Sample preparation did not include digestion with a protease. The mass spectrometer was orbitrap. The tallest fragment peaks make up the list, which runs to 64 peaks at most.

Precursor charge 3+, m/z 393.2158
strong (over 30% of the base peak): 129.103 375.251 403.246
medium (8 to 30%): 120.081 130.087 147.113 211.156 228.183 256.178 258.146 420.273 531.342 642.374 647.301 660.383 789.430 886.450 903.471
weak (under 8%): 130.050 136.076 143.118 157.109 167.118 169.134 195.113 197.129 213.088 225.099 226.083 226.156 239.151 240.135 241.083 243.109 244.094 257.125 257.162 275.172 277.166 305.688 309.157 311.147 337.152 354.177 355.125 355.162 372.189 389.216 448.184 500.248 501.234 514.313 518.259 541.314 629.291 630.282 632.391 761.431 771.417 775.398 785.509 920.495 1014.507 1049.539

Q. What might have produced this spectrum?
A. RVFKEENQK (99%)

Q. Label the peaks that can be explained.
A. 120.08 is F immonium | 129.10 is y1-H2O | 130.09 is y1-NH3 | 147.11 is y1 | 195.11 is y3 2+ | 226.08 is int. EN-H2O | 228.18 is a2 | 239.15 is b2-NH3 | 243.11 is int. NQ | 244.09 is int. EN | 256.18 is b2 | 257.16 is y2-H2O | 258.15 is y2-NH3 | 275.17 is y2 | 372.19 is y3-NH3 | 375.25 is a3 | 389.22 is y3 | 403.25 is b3 | 500.25 is y4-H2O | 501.23 is y4-NH3 | 514.31 is b4-NH3 | 518.26 is y4 | 531.34 is b4 | 629.29 is y5-H2O | 632.39 is a5 | 642.37 is b5-H2O | 647.30 is y5 | 660.38 is b5 | 761.43 is a6 | 771.42 is b6-H2O | 775.40 is y6 | 789.43 is b6 | 886.45 is b7-NH3 | 903.47 is b7 | 1014.51 is b8-NH3